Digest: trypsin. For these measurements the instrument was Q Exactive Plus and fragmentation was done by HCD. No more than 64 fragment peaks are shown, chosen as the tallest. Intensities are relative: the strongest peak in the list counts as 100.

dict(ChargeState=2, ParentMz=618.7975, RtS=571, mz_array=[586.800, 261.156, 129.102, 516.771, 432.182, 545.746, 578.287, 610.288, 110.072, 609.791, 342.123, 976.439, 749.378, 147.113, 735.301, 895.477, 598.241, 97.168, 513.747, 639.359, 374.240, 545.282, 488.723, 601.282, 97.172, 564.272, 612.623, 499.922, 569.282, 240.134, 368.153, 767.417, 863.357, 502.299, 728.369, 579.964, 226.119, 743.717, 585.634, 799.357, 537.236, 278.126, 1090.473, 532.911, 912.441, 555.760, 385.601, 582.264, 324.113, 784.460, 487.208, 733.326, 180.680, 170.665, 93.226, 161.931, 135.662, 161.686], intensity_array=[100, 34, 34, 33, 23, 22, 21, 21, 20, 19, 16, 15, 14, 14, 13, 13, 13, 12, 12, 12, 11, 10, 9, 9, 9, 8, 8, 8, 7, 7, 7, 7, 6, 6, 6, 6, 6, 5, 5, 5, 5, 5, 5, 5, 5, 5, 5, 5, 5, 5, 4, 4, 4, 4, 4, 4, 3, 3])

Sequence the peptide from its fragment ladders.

The precursor is at m/z 618.7975, its charge is 2+, and its neutral mass is 1235.580 Da.

The y series goes from the C-terminus, and its starting value is water plus a proton (19.018):
y1 147.113: +128.095 = K
y2 261.156: +114.043 = N
y3 374.240: +113.084 = L/I
y4 502.299: +128.059 = Q
y5 639.359: +137.060 = H
y6 767.417: +128.058 = Q
y7 895.477: +128.060 = Q
Whole peptide (MH+) minus the last y ion: 341.11 = a gap (residues unknown)

b series from the N-terminal end, starting value H+ (1.007):
b? 342.123: +341.116 = a gap (residues unknown)
b? 598.241: +256.118 = a mass that would fit Q + Q
b? 735.301: +137.060 = H
b? 863.357: +128.056 = Q
b? 976.439: +113.082 = L/I
From the final b ion to the whole peptide (MH+ minus water): 242.14 = a mass that would fit E + L/I, or K + N

That gives [341.116 Da]QQHQLNK; these steps do not settle the rest. Each L may be isoleucine.

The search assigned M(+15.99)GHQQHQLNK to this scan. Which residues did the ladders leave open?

341.116 = M(+15.99)GH (calculated 341.116)
The whole peptide comes to 1235.583 Da, against 1235.580 measured.

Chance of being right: 99%
Assignments: 110.072 Imm-H | 129.102 y1-H2O | 147.113 y1 | 261.156 y2 | 278.126 b3-CH4SO | 324.113 b3-H2O | 342.123 b3 | 368.153 b6++ | 374.240 y3 | 432.182 b7++ | 488.723 b8++ | 502.299 y4 | 516.771 y8++ | 537.236 b9-NH3++ | 545.282 y9++ | 545.746 b9++ | 586.800 parent-CH4SO++ | 598.241 b5 | 609.791 parent-H2O++ | 610.288 parent-NH3++ | 639.359 y5 | 735.301 b6 | 767.417 y6 | 799.357 b7-CH4SO | 863.357 b7 | 895.477 y7 | 912.441 b8-CH4SO | 976.439 b8